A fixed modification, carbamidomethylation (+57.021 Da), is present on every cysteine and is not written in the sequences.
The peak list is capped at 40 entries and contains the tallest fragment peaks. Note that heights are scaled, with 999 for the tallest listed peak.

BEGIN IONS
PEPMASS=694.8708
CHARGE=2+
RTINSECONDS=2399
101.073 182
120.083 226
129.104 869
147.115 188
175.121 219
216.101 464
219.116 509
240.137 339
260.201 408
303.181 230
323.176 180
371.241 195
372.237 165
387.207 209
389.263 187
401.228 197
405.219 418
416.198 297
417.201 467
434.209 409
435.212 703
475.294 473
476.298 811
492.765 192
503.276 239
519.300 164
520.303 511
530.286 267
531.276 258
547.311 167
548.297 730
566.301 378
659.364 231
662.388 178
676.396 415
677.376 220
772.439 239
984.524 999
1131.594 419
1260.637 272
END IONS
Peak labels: imm(Q) = 101.073; imm(F) = 120.083; y1 = 175.121; b2-H2O = 240.137; y2 = 303.181; b3-H2O = 387.207; b3 = 405.219; y8²⁺ = 492.765; y9²⁺ = 566.301; y6 = 772.439; y8 = 984.524; y9 = 1131.594; y10 = 1260.637
Peptide matches: {"KEFPDLQVEQR": 0.99}
Modified residues: none
Elemental formula: C61H97N17O20
Theoretical neutral mass: 1387.7096 Da
Precursor mass error: +12.6 ppm
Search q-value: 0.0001
Protein: Tex family protein (RAK27_02240, A0AAW9K2F2)
Protein positions: 430-440
Taxon: Carnobacterium maltaromaticum
Precursor neutral mass: 1387.727 Da

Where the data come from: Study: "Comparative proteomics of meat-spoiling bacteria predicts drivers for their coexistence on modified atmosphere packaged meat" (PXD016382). Conditions of this sample: material: bacterial cells; medium: meat simulation medium; time: exponential growth phase. The digesting enzyme was trypsin. Fragmentation was carried out by HCD, with Q Exactive HF-X as the instrument.